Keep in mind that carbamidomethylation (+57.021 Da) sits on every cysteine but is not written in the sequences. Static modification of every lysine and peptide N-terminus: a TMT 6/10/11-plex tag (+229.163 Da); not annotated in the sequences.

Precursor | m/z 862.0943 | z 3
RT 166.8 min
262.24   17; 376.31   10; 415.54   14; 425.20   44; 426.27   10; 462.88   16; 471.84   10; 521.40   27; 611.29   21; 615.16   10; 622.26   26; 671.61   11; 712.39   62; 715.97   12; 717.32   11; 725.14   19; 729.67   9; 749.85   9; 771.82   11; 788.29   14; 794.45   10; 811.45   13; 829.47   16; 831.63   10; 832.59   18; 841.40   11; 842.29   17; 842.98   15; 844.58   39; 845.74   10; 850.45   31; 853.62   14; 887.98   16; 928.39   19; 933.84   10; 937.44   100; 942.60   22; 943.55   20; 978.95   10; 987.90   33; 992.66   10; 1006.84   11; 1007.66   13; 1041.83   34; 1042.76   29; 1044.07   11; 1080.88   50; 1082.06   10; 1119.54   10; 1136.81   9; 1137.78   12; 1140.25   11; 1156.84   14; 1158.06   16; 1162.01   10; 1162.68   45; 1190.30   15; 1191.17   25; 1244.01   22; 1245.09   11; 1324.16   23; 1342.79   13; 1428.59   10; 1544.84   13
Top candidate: VVVSNTLVDSPCCLVTGEYGW
Estimated confidence: very strong, 99%
Modified residues: only the fixed ones; Chemical formula: C111[13C]4H179N26[15N]O36S2; Theoretical neutral mass: 2583.2552 Da; Explained intensity: 36%; Specificity: one end was not made by the enzyme; Order not fixed by the main ion series: V1-T6, S10-L14, G17-E18, G20-W21
Peak identities:
mz,ion
262.24,y2
425.20,y3
611.29,y5
712.39,y6
811.45,y7
1428.59,y12
829.47,b6
942.60,b7
1041.83,b8
1156.84,b9
937.44,b15^2+
987.90,b16^2+
1080.88,b18^2+
426.27,y3 isotope

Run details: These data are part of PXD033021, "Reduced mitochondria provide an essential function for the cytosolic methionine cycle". Biological source: Paratrimastix pyriformis. The sample: material: cells; tmt channels: differential centrifugation subcellular fractions (LOPIT). Digest: trypsin. Mass spectrometer Orbitrap Fusion, fragmentation CID. MS2 resolution: low (0.5 m/z tolerance).